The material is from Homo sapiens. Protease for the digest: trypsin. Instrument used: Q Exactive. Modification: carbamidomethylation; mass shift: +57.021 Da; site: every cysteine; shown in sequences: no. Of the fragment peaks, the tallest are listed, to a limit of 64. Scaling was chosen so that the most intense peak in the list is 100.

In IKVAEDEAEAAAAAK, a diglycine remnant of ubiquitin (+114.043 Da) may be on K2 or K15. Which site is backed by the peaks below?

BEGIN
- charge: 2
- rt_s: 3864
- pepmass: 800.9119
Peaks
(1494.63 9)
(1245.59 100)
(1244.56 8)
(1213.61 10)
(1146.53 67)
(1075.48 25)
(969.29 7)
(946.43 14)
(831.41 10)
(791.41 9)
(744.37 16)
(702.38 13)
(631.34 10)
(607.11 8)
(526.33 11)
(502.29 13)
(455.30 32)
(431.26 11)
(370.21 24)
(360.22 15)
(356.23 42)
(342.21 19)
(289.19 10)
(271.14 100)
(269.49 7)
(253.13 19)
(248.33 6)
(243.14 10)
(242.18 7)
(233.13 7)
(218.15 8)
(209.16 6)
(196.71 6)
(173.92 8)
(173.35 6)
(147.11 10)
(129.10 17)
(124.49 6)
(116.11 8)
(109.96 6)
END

Localized to K2: IK[+114.0429]VAEDEAEAAAAAK. A modification at K2 accounts for b2 at 356.23, y12 at 1146.53 and y13 at 1245.59, whereas one at K15 does not.

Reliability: high
Matched peaks:
m/z 147.11: y1
m/z 218.15: y2
m/z 289.19: y3
m/z 360.22: y4
m/z 431.26: y5
m/z 502.29: y6
m/z 631.34: y7
m/z 702.38: y8
m/z 831.41: y9
m/z 1075.48: y11
m/z 1146.53: y12
m/z 1245.59: y13
m/z 744.37: y14++
m/z 356.23: b2
m/z 455.30: b3
m/z 526.33: b4
m/z 129.10: y1-H2O
m/z 342.21: y4-H2O